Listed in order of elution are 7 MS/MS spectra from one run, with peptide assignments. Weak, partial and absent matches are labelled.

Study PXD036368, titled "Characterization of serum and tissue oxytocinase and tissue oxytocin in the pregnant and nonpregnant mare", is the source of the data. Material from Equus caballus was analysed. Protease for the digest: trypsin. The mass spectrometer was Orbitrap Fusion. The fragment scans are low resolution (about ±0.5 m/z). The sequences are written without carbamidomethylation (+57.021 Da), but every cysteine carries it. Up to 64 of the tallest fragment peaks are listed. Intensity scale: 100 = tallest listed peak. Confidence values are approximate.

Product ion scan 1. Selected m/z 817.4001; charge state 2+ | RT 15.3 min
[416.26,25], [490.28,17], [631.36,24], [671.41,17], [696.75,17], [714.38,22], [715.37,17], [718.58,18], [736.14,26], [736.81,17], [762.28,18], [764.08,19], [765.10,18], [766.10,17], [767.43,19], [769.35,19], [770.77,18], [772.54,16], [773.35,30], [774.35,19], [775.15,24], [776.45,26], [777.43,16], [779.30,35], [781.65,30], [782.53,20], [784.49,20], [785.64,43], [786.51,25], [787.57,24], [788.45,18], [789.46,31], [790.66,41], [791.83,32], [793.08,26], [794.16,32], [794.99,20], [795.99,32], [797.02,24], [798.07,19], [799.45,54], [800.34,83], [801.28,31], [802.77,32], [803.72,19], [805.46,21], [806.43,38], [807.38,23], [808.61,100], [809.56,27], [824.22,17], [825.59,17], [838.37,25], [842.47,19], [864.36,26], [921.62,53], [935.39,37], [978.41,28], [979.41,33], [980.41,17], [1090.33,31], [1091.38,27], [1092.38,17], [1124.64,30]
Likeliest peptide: unassigned

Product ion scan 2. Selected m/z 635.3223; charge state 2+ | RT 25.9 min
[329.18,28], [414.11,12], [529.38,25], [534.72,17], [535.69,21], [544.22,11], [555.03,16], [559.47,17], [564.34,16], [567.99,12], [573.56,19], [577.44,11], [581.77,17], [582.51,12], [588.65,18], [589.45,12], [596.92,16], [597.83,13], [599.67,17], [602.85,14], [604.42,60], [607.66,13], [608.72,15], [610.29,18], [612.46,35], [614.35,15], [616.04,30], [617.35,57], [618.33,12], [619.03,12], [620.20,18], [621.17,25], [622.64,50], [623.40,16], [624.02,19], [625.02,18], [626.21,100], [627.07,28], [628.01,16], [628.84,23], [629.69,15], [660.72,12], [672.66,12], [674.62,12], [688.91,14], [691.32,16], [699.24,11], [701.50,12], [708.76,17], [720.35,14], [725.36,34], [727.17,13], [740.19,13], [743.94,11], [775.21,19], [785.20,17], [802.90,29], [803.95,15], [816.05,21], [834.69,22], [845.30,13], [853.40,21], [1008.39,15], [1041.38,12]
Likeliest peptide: no confident match

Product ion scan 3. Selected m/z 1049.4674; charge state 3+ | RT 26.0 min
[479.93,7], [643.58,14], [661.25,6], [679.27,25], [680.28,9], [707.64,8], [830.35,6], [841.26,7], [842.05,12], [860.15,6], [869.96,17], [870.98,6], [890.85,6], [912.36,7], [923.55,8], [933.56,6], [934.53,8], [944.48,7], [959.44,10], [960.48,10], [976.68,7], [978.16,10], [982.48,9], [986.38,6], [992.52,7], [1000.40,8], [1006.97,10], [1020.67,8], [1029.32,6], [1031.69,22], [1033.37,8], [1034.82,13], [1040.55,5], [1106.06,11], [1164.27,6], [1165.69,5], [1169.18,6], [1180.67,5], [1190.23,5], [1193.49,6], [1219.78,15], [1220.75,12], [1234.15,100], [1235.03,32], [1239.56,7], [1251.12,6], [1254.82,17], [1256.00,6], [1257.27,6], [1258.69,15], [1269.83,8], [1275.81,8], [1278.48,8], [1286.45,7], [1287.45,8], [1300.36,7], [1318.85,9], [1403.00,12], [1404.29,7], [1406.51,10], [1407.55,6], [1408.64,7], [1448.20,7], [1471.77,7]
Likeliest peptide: no reliable match

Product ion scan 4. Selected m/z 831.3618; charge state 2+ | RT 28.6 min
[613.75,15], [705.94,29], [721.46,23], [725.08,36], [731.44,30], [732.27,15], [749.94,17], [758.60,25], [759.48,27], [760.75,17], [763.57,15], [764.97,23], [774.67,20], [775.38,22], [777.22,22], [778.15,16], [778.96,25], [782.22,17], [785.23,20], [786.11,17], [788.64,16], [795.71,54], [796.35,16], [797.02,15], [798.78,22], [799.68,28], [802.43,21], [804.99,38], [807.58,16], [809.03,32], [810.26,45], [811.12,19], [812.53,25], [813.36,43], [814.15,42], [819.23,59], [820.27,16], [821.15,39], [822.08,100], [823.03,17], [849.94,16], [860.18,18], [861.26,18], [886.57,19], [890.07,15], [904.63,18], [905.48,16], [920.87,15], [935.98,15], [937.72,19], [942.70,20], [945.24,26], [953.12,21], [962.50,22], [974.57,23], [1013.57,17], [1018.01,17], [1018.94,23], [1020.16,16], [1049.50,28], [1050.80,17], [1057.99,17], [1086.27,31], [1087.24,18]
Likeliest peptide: LADLYGSKDTFDDDS, tentative
Fragment matches: 822.08 (prec-H2O++), 1086.27 (y10), 1087.24 (y10 M+1)

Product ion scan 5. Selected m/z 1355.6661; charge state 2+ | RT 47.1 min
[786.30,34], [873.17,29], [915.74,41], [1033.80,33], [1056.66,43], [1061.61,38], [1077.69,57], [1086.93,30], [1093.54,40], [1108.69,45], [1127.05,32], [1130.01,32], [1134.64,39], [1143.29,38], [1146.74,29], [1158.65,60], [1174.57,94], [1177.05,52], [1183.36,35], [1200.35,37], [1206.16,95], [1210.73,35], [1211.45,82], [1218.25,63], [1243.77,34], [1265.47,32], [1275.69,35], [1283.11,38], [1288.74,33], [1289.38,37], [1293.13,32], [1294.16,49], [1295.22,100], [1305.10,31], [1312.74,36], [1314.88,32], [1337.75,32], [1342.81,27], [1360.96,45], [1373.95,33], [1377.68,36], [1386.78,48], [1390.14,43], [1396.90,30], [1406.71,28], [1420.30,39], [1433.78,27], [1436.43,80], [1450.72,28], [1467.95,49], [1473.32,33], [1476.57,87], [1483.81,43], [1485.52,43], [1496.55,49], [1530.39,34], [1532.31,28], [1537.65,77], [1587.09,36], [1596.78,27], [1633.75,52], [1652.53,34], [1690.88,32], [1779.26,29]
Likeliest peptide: unassigned

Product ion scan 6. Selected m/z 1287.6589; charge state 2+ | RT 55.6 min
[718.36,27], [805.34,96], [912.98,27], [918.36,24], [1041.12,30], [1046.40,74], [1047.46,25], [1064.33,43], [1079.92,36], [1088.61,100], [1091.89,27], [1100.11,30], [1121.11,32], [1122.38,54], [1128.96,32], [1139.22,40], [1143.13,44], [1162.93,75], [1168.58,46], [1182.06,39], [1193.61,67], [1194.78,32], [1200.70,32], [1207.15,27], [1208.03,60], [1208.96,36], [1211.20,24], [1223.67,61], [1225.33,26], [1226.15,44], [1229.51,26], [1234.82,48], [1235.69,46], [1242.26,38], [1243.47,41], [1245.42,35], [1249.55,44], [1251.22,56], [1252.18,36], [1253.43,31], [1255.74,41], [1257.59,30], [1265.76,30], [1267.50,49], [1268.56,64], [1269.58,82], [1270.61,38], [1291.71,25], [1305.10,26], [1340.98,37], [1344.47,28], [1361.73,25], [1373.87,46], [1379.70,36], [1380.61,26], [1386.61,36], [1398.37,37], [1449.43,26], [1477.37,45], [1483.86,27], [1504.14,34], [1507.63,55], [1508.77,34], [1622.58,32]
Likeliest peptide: LLTAPELTLDQWFQLSSSGPNTR, fairly confident
Theoretical neutral mass: 2573.3126 Da | Intensity explained: 25%
Fragment matches: 718.36 (y7), 805.34 (y8), 918.36 (y9), 1046.40 (y10), 1047.46 (y10 M+1), 1088.61 (y19++), 1193.61 (y11), 1194.78 (y11 M+1), 1361.73 (y12-H2O), 1379.70 (y12), 1380.61 (y12 M+1), 1507.63 (y13), 1508.77 (y13 M+1), 1622.58 (y14)

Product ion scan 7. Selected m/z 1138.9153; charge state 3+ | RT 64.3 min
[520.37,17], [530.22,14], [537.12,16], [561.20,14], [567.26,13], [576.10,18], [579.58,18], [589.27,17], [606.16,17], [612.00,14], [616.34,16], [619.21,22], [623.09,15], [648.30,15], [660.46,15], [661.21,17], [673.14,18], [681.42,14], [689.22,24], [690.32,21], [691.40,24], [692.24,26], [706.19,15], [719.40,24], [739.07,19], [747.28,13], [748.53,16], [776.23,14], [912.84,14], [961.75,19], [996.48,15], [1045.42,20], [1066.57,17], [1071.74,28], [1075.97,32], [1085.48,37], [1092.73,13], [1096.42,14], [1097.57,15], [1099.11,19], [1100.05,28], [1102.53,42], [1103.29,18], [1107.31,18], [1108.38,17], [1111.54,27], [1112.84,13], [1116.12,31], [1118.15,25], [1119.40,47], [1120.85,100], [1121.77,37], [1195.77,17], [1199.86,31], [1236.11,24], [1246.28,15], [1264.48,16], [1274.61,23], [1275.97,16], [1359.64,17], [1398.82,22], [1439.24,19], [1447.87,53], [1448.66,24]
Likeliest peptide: no reliable match